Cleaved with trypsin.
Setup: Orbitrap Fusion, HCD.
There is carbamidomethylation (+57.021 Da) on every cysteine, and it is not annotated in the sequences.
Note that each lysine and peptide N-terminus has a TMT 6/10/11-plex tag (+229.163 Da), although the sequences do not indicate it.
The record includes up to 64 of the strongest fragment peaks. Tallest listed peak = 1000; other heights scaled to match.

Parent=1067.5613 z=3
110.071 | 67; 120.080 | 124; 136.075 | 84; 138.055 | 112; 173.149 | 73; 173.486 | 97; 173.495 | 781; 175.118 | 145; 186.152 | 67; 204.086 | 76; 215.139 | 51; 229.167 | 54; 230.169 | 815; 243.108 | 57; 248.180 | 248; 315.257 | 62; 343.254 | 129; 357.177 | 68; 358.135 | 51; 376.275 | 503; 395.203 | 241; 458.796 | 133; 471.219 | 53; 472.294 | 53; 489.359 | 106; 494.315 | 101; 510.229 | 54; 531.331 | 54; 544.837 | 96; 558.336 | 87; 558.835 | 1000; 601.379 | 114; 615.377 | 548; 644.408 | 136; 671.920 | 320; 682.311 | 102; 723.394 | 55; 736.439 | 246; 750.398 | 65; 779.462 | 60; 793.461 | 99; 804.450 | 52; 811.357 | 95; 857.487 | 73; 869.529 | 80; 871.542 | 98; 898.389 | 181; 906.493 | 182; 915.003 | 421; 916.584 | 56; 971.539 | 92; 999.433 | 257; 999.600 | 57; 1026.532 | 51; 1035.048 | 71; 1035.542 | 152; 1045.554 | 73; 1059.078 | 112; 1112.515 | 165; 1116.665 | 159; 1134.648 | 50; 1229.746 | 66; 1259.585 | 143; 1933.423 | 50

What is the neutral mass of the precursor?
In daltons, 3199.662, from (m/z − 1.00728) × 3.

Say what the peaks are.
175.118: y1 +R
395.203: y3 +YG
510.229: y4 +D
682.311: y6 +AT
811.357: y7 +E
898.389: y8 +S
999.433: y9 +T
1112.515: y10 +L
1259.585: y11 +F
916.584: b4
458.796: b4++
494.315: b5++ +A
1116.665: b6 +E
558.835: b6++
1229.746: b7 +I
615.377: b7++
671.920: b8++ +L
736.439: b9++ +E
793.461: b10++ +N
857.487: b11++ +Q
915.003: b12++ +D
971.539: b13++ +L
906.493: b12-NH3++
215.139: int(LT)
243.108: int(NQ)
357.177: int(LEN)
358.135: int(NQD)
471.219: int(NQDL)
120.080: imm(F)
136.075: imm(Y)
230.169: intact tag

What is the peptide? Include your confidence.
KLSEAEILENQDLFLTSEATDYGR [0.99]